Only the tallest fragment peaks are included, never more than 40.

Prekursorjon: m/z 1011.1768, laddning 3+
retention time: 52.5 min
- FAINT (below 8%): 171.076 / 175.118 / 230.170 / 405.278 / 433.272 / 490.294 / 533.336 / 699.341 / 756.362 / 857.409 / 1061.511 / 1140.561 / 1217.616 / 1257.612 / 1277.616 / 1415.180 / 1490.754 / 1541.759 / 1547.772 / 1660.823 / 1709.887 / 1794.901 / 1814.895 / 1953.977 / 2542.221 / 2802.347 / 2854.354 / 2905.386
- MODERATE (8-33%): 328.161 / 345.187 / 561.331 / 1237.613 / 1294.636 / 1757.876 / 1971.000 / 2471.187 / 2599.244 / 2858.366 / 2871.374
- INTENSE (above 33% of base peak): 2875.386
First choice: (+304.21)-QGAP(+15.99)GASGDRGPP(+15.99)GPVGPP(+15.99)GLTGPAGEP(+15.99)GR
Match probability: 65%
Precursor neutral mass: 3030.509 Da
Fragment matches:
mz,ion
171.08,int. P(+15.99)G
175.12,y1
328.16,y3-NH3
345.19,y3
405.28,a1
433.27,b1
490.29,b2
533.34,a3
561.33,b3
699.34,y7
756.36,y8
857.41,y9
1061.51,b9
1140.56,y12
1217.62,b10
1237.61,y13
1257.61,b11-NH3
1277.62,y14-NH3
1294.64,y14
1490.75,y16
1541.76,b14
1547.77,y17
1660.82,y18
1757.88,y19
1794.90,b17
1814.90,y20
1953.98,y21-NH3
1971.00,y21
2471.19,y27
2542.22,y28
2599.24,y29

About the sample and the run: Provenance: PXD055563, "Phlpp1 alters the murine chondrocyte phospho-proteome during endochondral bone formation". This sample is of Mus musculus origin. Digested with trypsin. Analysis was carried out on Orbitrap Fusion Lumos.